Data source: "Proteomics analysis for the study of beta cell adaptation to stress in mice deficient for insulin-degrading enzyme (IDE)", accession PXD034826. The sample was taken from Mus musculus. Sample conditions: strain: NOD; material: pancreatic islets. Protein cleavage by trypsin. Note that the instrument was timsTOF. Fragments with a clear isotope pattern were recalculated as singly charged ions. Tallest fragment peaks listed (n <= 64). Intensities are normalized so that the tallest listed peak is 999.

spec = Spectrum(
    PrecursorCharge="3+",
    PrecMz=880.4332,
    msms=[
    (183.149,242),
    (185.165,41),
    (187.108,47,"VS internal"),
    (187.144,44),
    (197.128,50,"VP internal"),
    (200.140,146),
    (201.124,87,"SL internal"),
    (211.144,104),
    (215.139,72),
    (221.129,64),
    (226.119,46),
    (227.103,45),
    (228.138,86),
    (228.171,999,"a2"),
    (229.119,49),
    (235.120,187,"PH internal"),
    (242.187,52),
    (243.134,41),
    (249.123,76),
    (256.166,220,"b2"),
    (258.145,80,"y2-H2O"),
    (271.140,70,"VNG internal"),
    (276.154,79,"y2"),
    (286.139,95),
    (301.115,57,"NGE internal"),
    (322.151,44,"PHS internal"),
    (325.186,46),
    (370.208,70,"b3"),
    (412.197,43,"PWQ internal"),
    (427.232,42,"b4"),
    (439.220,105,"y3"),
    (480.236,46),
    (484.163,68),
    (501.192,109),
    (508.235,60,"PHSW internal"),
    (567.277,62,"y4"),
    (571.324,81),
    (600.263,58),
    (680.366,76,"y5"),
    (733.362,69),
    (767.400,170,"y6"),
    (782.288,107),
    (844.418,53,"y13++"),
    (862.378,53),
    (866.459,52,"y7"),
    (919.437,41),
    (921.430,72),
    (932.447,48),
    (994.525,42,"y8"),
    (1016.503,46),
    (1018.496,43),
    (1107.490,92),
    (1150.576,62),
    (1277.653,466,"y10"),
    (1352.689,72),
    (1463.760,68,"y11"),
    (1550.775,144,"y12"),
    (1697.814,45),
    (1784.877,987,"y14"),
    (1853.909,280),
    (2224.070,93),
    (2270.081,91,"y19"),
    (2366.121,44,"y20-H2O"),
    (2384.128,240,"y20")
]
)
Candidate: (+57.02)-VVNGEEAVPHSWPWQVSLQYEK (confidence 0.70)
Precursor neutral mass: 2638.278 Da